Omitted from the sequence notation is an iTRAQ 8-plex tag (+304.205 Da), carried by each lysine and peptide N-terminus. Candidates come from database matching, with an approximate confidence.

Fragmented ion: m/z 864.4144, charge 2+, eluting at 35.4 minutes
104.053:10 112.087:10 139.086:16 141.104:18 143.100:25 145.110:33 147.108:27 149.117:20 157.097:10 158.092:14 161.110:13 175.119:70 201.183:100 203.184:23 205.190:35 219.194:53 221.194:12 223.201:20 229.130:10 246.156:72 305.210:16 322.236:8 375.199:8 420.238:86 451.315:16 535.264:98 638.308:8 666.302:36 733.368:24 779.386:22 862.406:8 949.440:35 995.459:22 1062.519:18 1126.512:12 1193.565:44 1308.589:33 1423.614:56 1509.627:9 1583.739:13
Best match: DDMISEMLNEAR - secure, 99%
PTMs: only the fixed ones | Elemental formula: C63[13C]7H118N19[15N]O26S2 | Explained intensity: 56%
Assignments: imm. M = 104.053, imm. R-NH3 = 112.087, y1-NH3+ = 158.092, y1+ = 175.119, y2-NH3+ = 229.130, y2+ = 246.156, intact tag = 305.210, y3+ = 375.199, b1+ = 420.238, b2+ = 535.264, a3+ = 638.308, b3+ = 666.302, y6+ = 733.368, b4+ = 779.386, y7+ = 862.406, y8+ = 949.440, b6+ = 995.459, y9+ = 1062.519, b7+ = 1126.512, y10+ = 1193.565, y11+ = 1308.589

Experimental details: Sample source (organism): Acanthochromis polyacanthus. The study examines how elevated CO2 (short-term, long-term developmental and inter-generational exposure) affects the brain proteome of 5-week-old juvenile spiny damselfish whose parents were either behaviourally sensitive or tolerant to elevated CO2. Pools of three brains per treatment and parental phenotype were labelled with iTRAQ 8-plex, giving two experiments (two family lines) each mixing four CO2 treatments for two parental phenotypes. Experimental condition: material: whole brain; time: juvenile, 5 weeks old; extract: protein, tryptic peptides, SCX fractionated; mixed channels: control and elevated CO2 (short-term, long-term, inter-generational) for sensitive and tolerant parental phenotypes. For digestion, trypsin was used. What were the spectra measured on? Q Exactive HF.